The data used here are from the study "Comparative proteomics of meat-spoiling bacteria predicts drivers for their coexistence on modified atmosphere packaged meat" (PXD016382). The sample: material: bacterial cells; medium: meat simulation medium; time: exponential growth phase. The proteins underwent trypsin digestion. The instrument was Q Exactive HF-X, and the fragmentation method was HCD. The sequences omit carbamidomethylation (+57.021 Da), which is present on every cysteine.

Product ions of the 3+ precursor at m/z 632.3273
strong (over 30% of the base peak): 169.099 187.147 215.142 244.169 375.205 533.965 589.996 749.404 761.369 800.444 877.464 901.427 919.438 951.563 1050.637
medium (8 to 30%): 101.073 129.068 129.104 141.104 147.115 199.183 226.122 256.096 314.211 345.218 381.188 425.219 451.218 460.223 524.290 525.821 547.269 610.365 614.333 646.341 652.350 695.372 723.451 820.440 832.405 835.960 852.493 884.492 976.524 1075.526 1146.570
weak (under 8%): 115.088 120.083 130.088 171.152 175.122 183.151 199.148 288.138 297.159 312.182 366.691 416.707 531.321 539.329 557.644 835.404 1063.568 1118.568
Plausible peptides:
  REFNVDASVGAPQVSYR (prob. 99%)
PTMs: none
Monoisotopic mass: 1893.9333 Da
Matched intensity: 42%
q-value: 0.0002
Observed mass: 1893.960 Da
Explained peaks:
Imm-Q	101.07
Imm-F	120.08
y1	175.12
internal GAP	226.12
internal APQ	297.16
y6-NH3^2	366.69
y6^2	375.21
b6^2	381.19
b7^2	416.71
y3	425.22
b8-H2O^2	451.22
b8^2	460.22
y4	524.29
b4	547.27
b5	646.34
y5	652.35
y6	749.40
b6	761.37
y7	820.44
b7	832.41
y8	877.46
b8-H2O	901.43
b8	919.44
y10	1063.57
b10	1075.53
a11	1118.57
b11	1146.57
Likely also present: TIVVEIATYKK (2+, m/z 632.89): y1 147.12, b2 215.14, b3 314.21, y4 539.33, y5 610.37, y6 723.45, y7 852.49, y8 951.56, y9 1050.64